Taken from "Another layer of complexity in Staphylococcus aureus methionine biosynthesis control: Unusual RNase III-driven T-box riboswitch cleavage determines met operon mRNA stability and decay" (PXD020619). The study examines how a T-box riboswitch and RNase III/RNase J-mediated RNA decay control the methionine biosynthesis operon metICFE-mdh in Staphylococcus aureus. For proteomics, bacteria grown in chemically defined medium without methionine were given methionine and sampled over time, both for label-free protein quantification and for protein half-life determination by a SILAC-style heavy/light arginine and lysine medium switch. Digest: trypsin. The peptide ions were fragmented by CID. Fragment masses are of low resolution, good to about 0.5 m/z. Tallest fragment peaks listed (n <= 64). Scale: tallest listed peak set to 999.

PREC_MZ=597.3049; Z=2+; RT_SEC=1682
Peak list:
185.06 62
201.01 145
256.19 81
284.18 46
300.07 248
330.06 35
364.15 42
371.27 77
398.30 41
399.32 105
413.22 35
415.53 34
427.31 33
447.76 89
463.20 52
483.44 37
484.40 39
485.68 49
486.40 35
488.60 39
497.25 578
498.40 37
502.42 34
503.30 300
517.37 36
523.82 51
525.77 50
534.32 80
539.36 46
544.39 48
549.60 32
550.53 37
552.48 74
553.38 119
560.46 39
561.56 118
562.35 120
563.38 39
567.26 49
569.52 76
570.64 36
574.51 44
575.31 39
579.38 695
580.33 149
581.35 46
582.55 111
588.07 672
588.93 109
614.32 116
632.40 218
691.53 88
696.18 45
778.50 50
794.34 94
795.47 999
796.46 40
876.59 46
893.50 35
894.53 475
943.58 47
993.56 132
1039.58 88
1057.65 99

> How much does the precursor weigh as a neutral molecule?
The expression (m/z − 1.00728) × 2 evaluates to 1192.595 Da.

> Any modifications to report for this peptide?
Yes. To be listed: a heavy SILAC label on K10.

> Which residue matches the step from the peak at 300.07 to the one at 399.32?
A gap of 99.25 fits valine (V), residue mass 99.07.

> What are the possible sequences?
AEVVYEPNHK[Label:13C(6)15N(2)]
Assignment confidence: confident

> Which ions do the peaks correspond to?
795.47 y(6); 588.07 prec-H2O^2; 497.25 y(8)^2; 894.53 y(7); 503.30 y(4); 300.07 b(3); 632.40 y(5); 201.01 b(2); 993.56 y(8); 562.35 b(5); 614.32 y(5)-H2O; 399.32 b(4); 447.76 y(7)^2; 691.53 b(6); 1039.58 b(9); 534.32 a(5); 371.27 a(4); 778.50 y(6)-NH3; 544.39 b(5)-H2O; 876.59 y(7)-H2O; 398.30 y(6)^2; 796.46 y(6)+i; 563.38 b(5)+i; 486.40 y(4)-NH3

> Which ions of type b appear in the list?
b2, b3, b4, b5, b6 and b9.